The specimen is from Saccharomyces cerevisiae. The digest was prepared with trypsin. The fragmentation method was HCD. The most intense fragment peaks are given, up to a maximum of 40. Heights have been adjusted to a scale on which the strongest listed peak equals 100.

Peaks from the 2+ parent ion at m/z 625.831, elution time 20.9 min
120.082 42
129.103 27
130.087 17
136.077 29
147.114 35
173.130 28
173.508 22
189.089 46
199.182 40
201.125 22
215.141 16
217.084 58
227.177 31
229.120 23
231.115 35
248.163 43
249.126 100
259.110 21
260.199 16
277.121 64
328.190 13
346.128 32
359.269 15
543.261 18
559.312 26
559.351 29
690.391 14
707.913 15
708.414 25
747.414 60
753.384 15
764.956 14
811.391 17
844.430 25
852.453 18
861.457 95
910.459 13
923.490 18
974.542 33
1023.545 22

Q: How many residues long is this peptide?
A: Peptide length = 11 residues.

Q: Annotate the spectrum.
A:
ion	m/z
y1	147.114
y2	260.199
y3	359.269
y5	559.351
y6	690.391
y7	747.414
y8	861.457
y9	974.542
b2	277.121
y1-H2O	129.103
y1-NH3	130.087
y8-NH3	844.430
b2-H2O	259.110
b5-H2O	543.261
a2	249.126
internal EV-CO	201.125
internal EV	229.120
Imm-F	120.082

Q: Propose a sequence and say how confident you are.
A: EFINGMAEVIK (prob. 0.99)

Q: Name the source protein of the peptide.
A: Pentafunctional AROM polypeptide (ARO1, P08566), residues 182 to 192.

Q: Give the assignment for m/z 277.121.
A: m/z 277.121 represents b2, namely the first 2 residues (EF), charge 1+.

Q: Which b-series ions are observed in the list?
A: b2.